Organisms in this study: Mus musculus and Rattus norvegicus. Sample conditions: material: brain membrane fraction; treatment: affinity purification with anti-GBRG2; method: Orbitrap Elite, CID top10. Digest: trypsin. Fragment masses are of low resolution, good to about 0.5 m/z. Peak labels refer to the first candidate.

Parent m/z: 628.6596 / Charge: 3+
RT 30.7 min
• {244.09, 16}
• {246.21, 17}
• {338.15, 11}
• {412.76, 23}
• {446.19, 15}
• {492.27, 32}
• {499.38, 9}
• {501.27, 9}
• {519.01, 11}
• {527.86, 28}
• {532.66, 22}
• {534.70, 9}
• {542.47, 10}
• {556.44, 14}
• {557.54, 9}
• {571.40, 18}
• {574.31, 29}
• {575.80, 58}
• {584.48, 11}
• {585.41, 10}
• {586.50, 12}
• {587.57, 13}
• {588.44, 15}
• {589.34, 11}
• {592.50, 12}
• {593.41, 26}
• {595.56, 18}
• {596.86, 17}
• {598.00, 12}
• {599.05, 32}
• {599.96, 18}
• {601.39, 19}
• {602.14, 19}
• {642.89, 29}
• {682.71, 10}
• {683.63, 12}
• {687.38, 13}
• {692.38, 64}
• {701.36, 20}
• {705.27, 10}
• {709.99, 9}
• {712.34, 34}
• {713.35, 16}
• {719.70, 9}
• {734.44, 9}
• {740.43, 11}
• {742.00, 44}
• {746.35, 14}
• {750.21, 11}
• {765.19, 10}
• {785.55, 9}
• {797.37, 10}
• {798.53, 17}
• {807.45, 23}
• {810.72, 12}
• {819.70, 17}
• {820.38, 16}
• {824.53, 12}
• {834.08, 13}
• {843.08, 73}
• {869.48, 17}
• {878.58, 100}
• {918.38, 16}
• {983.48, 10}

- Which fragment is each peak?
  y2	246.21
y4	446.19
b5	501.27
y9++	534.70
y5	574.31
y10++ or b11++	599.05
y11++	642.89
y6 or b7	687.38
y12++	692.38
y13++	742.00
y14++ or y7-NH3	807.45
y7	824.53
y15++	843.08
y16++	878.58

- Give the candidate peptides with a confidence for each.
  {"KAAMVVSEEDHLKAEAR": "99%"}